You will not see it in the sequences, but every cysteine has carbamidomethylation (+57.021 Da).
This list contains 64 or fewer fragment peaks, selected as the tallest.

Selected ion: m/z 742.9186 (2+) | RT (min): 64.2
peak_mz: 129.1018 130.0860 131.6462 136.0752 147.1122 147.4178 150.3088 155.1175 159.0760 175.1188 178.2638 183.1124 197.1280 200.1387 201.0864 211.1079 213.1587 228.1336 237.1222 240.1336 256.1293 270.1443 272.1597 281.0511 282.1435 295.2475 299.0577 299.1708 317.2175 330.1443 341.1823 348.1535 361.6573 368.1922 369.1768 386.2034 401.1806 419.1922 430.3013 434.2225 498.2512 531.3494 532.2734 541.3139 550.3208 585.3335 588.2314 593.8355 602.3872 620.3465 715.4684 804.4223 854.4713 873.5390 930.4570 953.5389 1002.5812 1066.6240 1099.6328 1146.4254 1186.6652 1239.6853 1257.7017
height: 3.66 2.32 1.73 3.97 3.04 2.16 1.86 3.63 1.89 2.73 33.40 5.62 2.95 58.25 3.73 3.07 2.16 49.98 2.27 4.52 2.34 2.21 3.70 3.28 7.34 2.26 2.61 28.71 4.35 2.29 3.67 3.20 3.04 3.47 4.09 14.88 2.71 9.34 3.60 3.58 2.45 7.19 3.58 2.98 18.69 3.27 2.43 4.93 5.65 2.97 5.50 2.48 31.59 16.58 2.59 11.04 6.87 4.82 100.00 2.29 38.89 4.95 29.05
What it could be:
- NLASPEGTLATLGLK (0.99)
Elemental formula: C65H113N17O22; Monoisotopic mass: 1483.8246 Da; Matched intensity: 72%; Residues the ladder does not order: N1-L2, G7-T8, G13-L14
Peak identities: 129.1018 -> y1-H2O; 130.0860 -> y1-NH3; 147.1122 -> y1; 159.0760 -> AS internal; 200.1387 -> a2; 211.1079 -> b2-NH3; 228.1336 -> b2; 256.1293 -> ASP internal; 272.1597 -> LAS internal; 282.1435 -> b3-NH3; 299.1708 -> b3; 317.2175 -> y3; 368.1922 -> b4-H2O; 369.1768 -> b4-NH3; 386.2034 -> b4; 430.3013 -> y4; 498.2512 -> PEGTL internal; 531.3494 -> y5; 541.3139 -> y11-H2O 2+; 550.3208 -> y11 2+; 593.8355 -> y12 2+; 602.3872 -> y6; 620.3465 -> y13-H2O 2+; 715.4684 -> y7; 873.5390 -> y9; 1002.5812 -> y10; 1099.6328 -> y11; 1186.6652 -> y12; 1239.6853 -> y13-H2O; 1257.7017 -> y13

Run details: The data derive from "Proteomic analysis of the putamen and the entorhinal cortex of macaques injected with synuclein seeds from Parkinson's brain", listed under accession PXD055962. Experimental condition: organism: Papio (baboon). Enzyme used for proteolysis: trypsin. MS2 spectra: HCD, acquired on Orbitrap Fusion Lumos.